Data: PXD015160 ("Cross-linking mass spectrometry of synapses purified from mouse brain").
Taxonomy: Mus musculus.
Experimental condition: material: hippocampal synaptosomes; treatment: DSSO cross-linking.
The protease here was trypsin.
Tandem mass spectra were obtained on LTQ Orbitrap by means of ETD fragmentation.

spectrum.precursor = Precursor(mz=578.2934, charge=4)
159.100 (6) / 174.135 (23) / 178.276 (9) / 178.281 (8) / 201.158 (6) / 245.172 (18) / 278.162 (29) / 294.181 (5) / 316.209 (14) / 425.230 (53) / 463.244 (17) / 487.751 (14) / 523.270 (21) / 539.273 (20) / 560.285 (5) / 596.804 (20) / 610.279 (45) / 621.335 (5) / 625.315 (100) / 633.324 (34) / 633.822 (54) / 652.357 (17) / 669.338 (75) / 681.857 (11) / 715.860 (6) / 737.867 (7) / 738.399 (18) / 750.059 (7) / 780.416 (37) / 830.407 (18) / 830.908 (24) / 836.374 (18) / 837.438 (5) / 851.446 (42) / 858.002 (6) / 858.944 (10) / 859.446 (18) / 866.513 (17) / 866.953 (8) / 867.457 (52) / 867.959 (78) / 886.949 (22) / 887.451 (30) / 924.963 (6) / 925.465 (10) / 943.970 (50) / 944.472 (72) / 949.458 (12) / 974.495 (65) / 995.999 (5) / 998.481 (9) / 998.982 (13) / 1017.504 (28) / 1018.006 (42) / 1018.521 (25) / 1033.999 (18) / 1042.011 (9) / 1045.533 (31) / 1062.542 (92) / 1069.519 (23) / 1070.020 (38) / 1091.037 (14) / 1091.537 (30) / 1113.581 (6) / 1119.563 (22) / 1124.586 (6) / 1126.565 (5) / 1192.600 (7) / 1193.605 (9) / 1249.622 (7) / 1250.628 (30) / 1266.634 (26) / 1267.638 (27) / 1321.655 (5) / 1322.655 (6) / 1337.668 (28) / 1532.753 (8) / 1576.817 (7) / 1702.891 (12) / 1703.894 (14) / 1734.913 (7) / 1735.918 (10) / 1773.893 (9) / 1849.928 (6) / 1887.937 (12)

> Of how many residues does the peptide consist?
20 residues in total.

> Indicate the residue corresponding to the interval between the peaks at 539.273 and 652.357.
The distance between the peaks is 113.084, which fits the residue mass of leucine or isoleucine (L/I), 113.084.

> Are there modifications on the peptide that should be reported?
Yes, the peptide carries oxidation on M4 and oxidation on M5.

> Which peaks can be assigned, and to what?
mz,ion
174.135,c1
245.172,c2
278.162,z2
294.181,y2
316.209,c3
425.230,z3
463.244,c4
487.751,z8^2
523.270,z9^2
539.273,z4
560.285,c10^2
596.804,z10^2
610.279,c5
625.315,z11^2
633.822,c11^2
652.357,z5
669.338,c12^2
681.857,z12^2
737.867,c13^2
738.399,z13^2
780.416,z6
830.407,c15^2
830.908,c15^2 iso1
836.374,c7
837.438,z7
851.446,z15^2
886.949,c16^2
887.451,c16^2 iso1
924.963,z16^2
925.465,z16^2 iso1
943.970,c17^2
944.472,c17^2 iso1
949.458,c8
974.495,z8
998.481,z17^2
998.982,z17^2 iso1
1017.504,c18^2
1018.006,c18^2 iso1
1033.999,z18^2
1045.533,z9
1062.542,c9
1069.519,z19^2
1070.020,z19^2 iso1
1091.037,c19^2
1091.537,c19^2 iso1
1119.563,c10
1192.600,z10
1193.605,z10+1
1249.622,z11
1250.628,z11+1
1266.634,c11
1267.638,c11 iso1
1337.668,c12
1702.891,z15+1
1703.894,z15+1 iso1
1849.928,z16+1

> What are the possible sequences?
RAAM(+15.99)M(+15.99)EPLIGFAHGQINFFK (confidence 0.99)

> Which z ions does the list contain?
z2, z3, z4, z5, z6, z7, z8, z9, z10, z11, z12, z13, z15, z16, z17, z18 and z19.